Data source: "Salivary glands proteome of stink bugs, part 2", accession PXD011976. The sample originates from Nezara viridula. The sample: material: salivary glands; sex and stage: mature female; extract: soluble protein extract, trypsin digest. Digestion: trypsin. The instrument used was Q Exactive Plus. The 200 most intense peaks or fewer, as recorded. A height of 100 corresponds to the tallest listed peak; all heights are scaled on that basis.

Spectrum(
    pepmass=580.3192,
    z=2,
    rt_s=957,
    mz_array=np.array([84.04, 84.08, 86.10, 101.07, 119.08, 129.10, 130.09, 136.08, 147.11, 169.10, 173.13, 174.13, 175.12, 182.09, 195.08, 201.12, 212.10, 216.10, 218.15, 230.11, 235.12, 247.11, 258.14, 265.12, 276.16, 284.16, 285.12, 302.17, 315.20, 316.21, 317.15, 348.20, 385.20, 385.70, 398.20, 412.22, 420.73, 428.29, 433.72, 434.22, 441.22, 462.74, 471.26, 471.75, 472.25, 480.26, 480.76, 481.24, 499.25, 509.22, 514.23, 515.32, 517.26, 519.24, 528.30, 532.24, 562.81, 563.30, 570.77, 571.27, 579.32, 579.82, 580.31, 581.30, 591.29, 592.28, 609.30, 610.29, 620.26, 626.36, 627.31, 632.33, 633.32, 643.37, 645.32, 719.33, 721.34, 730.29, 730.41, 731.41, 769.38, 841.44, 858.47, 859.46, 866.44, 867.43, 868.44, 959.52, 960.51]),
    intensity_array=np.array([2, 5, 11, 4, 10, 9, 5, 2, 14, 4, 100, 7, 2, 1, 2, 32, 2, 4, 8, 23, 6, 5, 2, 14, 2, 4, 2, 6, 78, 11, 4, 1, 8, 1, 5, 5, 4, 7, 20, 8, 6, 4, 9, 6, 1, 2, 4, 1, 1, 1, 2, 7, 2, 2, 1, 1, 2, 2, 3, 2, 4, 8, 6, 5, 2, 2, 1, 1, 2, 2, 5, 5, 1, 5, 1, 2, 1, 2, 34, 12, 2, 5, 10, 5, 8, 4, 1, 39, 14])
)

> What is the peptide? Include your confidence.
{"SITQSQSIPAK": "99%"}

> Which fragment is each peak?
immonium Q-NH3 84.04 | immonium K-NH3 84.08 | immonium L/I 86.10 | immonium Q 101.07 | y(1)-H2O 129.10 | y(1)-NH3 130.09 | y(1) 147.11 | internal PA 169.10 | a(2) 173.13 | a(2) 13C 174.13 | b(2) 201.12 | internal TQ-H2O 212.10 | internal QS 216.10 | y(2) 218.15 | internal TQ 230.11 | b(3)-H2O 284.16 | b(3) 302.17 | y(3) 315.20 | y(3) 13C 316.21 | internal TQS 317.15 | b(4)-H2O 412.22 | y(8)-H2O 2+ 420.73 | y(4) 428.29 | y(9)-H2O 2+ 471.26 | y(9)-NH3 2+ 471.75 | y(9)-NH3 2+ 13C 472.25 | y(9) 2+ 480.26 | b(5)-H2O 499.25 | y(5) 515.32 | b(5) 517.26 | y(6)-NH3 626.36 | b(6)-H2O 627.31 | y(6) 643.37 | b(6) 645.32 | y(7) 730.41 | y(7) 13C 731.41 | y(8)-NH3 841.44 | y(8) 858.47 | y(9) 959.52 | y(9) 13C 960.51

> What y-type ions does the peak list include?
y1, y2, y3, y4, y5, y6, y7, y8 and y9.